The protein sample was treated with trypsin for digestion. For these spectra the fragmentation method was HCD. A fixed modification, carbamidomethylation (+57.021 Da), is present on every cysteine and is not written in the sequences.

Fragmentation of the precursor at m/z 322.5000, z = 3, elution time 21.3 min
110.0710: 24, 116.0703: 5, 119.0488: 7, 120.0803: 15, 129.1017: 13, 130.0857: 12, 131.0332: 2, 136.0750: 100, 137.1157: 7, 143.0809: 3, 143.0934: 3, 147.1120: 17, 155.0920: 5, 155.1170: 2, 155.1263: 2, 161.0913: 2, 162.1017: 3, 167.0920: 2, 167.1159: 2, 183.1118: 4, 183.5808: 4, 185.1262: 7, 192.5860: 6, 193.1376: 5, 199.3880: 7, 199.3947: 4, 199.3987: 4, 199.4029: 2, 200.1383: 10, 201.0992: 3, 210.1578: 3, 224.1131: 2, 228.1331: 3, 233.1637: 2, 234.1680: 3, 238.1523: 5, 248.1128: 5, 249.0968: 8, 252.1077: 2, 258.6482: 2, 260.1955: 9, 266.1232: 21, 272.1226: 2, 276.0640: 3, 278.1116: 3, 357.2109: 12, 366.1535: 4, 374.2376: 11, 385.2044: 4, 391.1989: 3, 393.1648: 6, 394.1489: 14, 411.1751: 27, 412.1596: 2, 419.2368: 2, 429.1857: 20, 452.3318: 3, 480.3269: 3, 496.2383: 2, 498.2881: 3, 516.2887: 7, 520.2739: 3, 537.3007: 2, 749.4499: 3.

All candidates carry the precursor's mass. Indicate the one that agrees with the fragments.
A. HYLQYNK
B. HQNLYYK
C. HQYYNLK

C = HQYYNLK.

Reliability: 90%
Interpreted peaks:
147.1120 y1
260.1955 y2
374.2376 y3
537.3007 y4
266.1232 b2
429.1857 b3
129.1017 y1-H2O
130.0857 y1-NH3
357.2109 y3-NH3
520.2739 y4-NH3
248.1128 b2-H2O
249.0968 b2-NH3
411.1751 b3-H2O
412.1596 b3-NH3
200.1383 int. NL-CO
228.1331 int. NL
278.1116 int. YN
110.0710 imm(H)
136.0750 imm(Y)